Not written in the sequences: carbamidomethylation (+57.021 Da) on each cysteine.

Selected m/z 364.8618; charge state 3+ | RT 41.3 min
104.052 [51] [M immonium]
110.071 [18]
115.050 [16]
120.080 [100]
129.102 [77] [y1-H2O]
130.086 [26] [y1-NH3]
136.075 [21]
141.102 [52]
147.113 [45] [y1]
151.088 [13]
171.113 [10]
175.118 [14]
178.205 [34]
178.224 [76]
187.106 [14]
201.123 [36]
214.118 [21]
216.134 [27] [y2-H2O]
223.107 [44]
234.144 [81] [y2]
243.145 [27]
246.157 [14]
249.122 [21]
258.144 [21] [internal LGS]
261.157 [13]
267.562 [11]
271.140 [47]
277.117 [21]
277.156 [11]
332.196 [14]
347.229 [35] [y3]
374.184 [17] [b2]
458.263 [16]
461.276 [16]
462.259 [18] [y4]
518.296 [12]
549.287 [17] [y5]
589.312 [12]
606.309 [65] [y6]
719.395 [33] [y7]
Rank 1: MK(gg)LGSDISK (firm)
PTMs: a diglycine remnant of ubiquitin on K2 | Chemical formula: C45H81N13O16S | Precursor mass error: -0.8 ppm | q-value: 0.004 | Source protein: Helicase MOV-10 (MOV10, Q9HCE1) | Residues: 93-101 | Precursor neutral mass: 1091.564 Da

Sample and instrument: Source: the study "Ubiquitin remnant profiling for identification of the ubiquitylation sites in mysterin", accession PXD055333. Sample from Homo sapiens. Sample details: strain: HEK293T; material: cells; extract: K-ε-GG ubiquitin remnant peptide enrichment. Protease: trypsin. Spectra from Orbitrap Fusion Lumos, fragmentation method HCD.